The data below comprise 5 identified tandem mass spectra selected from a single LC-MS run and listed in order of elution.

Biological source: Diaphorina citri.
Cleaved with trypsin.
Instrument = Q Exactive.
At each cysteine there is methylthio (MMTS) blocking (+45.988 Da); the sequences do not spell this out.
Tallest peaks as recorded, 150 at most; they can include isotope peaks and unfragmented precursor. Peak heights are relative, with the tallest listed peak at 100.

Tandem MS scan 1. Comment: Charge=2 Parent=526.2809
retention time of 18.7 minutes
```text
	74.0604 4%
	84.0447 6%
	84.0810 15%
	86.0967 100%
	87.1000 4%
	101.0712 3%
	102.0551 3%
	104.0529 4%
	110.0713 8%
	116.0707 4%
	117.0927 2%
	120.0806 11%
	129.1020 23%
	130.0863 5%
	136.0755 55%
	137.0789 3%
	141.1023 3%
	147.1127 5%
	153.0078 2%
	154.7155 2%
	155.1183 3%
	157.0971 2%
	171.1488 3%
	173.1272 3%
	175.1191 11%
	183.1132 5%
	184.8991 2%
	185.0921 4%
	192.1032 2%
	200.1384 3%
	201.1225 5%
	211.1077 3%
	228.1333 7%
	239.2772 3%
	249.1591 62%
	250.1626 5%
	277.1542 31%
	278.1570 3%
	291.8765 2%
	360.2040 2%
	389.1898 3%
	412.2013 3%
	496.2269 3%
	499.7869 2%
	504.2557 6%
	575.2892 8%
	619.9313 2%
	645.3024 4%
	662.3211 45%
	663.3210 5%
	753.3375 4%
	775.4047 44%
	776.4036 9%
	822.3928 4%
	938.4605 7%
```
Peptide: IYISANSGAR
Confidence: 99%
Modified residues: none; Bonds covered: 6 of 9
What each peak is: 86.10 = immonium L/I | 87.10 = immonium L/I iso1 | 136.08 = immonium Y | 137.08 = immonium Y iso1 | 173.13 = IS-28 internal | 175.12 = y_1 | 183.11 = IS-18 internal | 201.12 = IS internal | 249.16 = a_2 | 250.16 = a_2 iso1 | 277.15 = b_2 | 278.16 = b_2 iso1 | 504.26 = y_5 | 575.29 = y_6 | 662.32 = y_7 | 663.32 = y_7 iso1 | 775.40 = y_8 | 776.40 = y_8 iso1 | 938.46 = y_9

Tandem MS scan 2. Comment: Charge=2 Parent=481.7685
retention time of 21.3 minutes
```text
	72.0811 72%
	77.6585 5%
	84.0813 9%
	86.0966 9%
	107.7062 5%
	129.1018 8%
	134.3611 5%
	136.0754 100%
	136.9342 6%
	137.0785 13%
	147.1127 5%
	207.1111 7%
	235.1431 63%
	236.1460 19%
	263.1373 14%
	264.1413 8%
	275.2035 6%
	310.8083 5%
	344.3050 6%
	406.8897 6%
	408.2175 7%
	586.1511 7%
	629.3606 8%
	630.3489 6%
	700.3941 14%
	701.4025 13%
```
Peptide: VYAGPNLTK
Confidence: 90%
Modified residues: none; Bonds covered: 3 of 8
What each peak is: 72.08 = immonium V | 84.08 = immonium K-17 | 86.10 = immonium L/I | 129.10 = y_1-18 | 136.08 = immonium Y | 137.08 = immonium Y iso1 | 147.11 = y_1 | 235.14 = a_2 | 236.15 = a_2 iso1 | 263.14 = b_2 | 629.36 = y_6 | 700.39 = y_7 | 701.40 = y_7 iso1

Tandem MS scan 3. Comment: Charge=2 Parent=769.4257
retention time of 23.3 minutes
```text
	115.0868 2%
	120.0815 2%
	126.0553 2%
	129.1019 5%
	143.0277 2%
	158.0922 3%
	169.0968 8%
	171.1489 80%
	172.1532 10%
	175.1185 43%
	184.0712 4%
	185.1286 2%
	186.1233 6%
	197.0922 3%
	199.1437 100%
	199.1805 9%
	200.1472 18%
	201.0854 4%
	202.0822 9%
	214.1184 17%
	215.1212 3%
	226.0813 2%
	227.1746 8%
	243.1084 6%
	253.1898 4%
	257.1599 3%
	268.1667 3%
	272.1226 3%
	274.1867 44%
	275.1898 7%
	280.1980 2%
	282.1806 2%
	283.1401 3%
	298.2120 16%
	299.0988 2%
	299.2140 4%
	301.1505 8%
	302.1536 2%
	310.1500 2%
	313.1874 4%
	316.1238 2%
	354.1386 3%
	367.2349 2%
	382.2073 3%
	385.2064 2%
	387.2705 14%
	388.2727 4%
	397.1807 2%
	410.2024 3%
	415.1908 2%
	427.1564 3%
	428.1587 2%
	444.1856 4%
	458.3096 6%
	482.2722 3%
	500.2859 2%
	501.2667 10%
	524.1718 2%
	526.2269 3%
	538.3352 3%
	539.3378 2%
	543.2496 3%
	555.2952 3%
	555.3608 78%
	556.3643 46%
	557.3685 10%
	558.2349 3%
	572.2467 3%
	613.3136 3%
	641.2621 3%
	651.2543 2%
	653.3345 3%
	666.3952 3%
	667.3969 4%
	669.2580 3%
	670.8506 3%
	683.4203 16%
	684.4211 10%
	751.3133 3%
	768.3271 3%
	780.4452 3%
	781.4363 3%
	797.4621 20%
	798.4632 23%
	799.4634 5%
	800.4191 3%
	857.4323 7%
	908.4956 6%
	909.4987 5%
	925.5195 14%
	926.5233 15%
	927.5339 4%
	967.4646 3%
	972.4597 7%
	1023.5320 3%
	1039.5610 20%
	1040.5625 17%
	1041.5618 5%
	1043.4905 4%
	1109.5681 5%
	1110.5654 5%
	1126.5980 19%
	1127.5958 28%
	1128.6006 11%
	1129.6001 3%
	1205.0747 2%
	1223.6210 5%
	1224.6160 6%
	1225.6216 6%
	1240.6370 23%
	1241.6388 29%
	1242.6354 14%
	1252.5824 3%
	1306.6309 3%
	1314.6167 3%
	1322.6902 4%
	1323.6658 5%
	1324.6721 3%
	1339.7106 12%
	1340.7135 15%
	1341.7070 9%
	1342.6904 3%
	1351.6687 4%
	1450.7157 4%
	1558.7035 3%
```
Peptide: VVVNSNQNQPAIVR
Confidence: 99%
Modified residues: none; Bonds covered: 12 of 13
What each peak is: 158.09 = y_1-17 | 169.10 = PA internal | 171.15 = a_2 | 172.15 = a_2 iso1 | 175.12 = y_1 | 184.07 = NS-18 internal | 185.13 = AI internal | 186.12 = VN-28 internal | 199.14 = b_2 | 200.15 = b_2 iso1 | 202.08 = NS internal | 214.12 = VN internal | 215.12 = VN internal iso1 | 243.11 = NQ internal | 257.16 = y_2-17 | 274.19 = y_2 | 275.19 = y_2 iso1 | 280.20 = b_3-18 | 282.18 = PAI internal | 283.14 = VNS-18 internal | 298.21 = b_3 | 299.21 = b_3 iso1 | 301.15 = VNS internal | 302.15 = VNS internal iso1 | 313.19 = VVN internal | 316.12 = NSN internal | 387.27 = y_3 | 388.27 = y_3 iso1 | 415.19 = VNSN internal | 444.19 = NSNQ internal | 458.31 = y_4 | 538.34 = y_5-17 | 539.34 = y_5-17 iso1 | 555.36 = y_5 | 556.36 = y_5 iso1 | 557.37 = y_5 iso2 | 666.40 = y_6-17 | 683.42 = y_6 | 684.42 = y_6 iso1 | 797.46 = y_7 | 908.50 = y_8-17 | 909.50 = y_8-17 iso1 | 925.52 = y_8 | 926.52 = y_8 iso1 | 927.53 = y_8 iso2 | 1039.56 = y_9 | 1040.56 = y_9 iso1 | 1041.56 = y_9 iso2 | 1109.57 = y_10-17 | 1110.57 = y_10-17 iso1 | 1126.60 = y_10 | 1223.62 = y_11-17 | 1224.62 = y_11-17 iso1 | 1225.62 = y_11-17 iso2 | 1240.64 = y_11 | 1241.64 = y_11 iso1 | 1242.64 = y_11 iso2 | 1322.69 = y_12-17 | 1339.71 = y_12 | 1340.71 = y_12 iso1 | 1341.71 = y_12 iso2

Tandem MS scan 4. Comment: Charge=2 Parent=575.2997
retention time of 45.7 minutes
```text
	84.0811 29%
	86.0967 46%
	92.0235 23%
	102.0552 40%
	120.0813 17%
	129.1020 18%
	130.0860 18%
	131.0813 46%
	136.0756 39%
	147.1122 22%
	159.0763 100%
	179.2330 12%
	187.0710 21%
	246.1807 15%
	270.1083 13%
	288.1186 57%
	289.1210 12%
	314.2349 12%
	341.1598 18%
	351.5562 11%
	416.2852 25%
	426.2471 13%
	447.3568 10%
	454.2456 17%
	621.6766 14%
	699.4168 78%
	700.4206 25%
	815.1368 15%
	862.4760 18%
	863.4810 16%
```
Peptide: TGEYPWGIVK
Confidence: 99%
Modified residues: none; Bonds covered: 6 of 9
What each peak is: 84.08 = immonium K-17 | 86.10 = immonium L/I | 102.06 = immonium E | 129.10 = y_1-18 | 130.09 = y_1-17 | 131.08 = a_2 | 136.08 = immonium Y | 147.11 = y_1 | 159.08 = b_2 | 187.07 = GE internal | 246.18 = y_2 | 270.11 = b_3-18 | 288.12 = b_3 | 289.12 = b_3 iso1 | 341.16 = PWG internal | 416.29 = y_4 | 454.25 = PWGI internal | 699.42 = y_6 | 700.42 = y_6 iso1 | 862.48 = y_7 | 863.48 = y_7 iso1

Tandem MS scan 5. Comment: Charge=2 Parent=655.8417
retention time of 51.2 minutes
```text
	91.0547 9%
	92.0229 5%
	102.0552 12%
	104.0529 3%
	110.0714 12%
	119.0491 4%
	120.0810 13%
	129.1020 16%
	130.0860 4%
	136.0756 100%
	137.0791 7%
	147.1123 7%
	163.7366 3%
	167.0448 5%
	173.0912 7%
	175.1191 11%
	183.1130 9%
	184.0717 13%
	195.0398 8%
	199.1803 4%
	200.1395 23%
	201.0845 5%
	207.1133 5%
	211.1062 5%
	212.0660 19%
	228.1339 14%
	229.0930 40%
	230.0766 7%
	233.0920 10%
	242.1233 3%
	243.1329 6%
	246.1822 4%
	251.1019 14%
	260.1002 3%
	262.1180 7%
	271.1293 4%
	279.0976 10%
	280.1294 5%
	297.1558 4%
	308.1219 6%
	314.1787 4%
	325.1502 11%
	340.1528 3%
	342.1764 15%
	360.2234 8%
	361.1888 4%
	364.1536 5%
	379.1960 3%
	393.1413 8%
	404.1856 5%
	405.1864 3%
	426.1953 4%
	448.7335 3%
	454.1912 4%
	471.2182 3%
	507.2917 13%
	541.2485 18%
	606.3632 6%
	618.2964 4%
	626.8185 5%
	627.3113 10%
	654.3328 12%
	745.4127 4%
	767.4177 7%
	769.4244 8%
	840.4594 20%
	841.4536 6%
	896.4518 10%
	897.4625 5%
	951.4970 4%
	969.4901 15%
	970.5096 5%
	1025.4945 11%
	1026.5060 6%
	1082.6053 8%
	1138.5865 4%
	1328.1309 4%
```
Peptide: NNLEAYVFNVK
Confidence: 99%
Modified residues: none; Bonds covered: 9 of 10
What each peak is: 102.06 = immonium E | 120.08 = immonium F | 129.10 = y_1-18 | 130.09 = y_1-17 | 136.08 = immonium Y | 137.08 = immonium Y iso1 | 147.11 = y_1 | 173.09 = EA-28 internal | 200.14 = NL-28 internal | 201.08 = EA internal | 212.07 = b_2-17 | 228.13 = NL internal | 229.09 = b_2 | 243.13 = LE internal | 246.18 = y_2 | 262.12 = FN internal | 314.18 = a_3 | 325.15 = b_3-17 | 342.18 = b_3 | 360.22 = y_3 | 361.19 = VFN internal | 454.19 = b_4-17 | 471.22 = b_4 | 507.29 = y_4 | 606.36 = y_5 | 769.42 = y_6 | 840.46 = y_7 | 951.50 = y_8-18